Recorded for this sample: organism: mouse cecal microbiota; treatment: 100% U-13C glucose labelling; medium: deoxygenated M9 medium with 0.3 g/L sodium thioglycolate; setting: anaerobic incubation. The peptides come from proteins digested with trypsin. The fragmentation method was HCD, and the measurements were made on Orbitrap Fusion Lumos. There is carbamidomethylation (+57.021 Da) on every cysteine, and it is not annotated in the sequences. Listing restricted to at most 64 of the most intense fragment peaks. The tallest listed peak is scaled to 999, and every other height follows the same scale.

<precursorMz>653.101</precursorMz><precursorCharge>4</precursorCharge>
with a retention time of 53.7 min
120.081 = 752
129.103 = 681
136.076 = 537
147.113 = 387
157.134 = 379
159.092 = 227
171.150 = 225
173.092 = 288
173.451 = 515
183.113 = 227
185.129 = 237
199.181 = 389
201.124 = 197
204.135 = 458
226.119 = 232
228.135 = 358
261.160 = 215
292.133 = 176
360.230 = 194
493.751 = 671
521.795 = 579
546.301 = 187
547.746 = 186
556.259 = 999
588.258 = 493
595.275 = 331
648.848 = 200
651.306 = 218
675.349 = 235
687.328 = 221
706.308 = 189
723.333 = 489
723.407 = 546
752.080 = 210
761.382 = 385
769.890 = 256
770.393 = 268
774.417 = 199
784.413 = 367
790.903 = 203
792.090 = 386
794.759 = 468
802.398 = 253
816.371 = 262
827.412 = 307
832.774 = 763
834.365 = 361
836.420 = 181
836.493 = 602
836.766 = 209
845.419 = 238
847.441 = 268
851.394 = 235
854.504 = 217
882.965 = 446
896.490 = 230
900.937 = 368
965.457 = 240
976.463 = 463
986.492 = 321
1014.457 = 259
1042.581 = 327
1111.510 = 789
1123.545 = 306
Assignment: LNEEEKKAEVFLHPEEVSLAIGK, weak
Measured neutral mass: 2608.375 Da
Labelled peaks: 832.774 is y(22)^3+, 120.081 is F immonium, 129.103 is y(1)-18, 521.795 is y(10)^2+, 794.759 is y(21)^3+, 204.135 is y(2), 147.113 is y(1), 784.413 is b(13)^2+, 228.135 is b(2), 1042.581 is y(10), 648.848 is precursor-17^4+, 360.230 is int(VFL)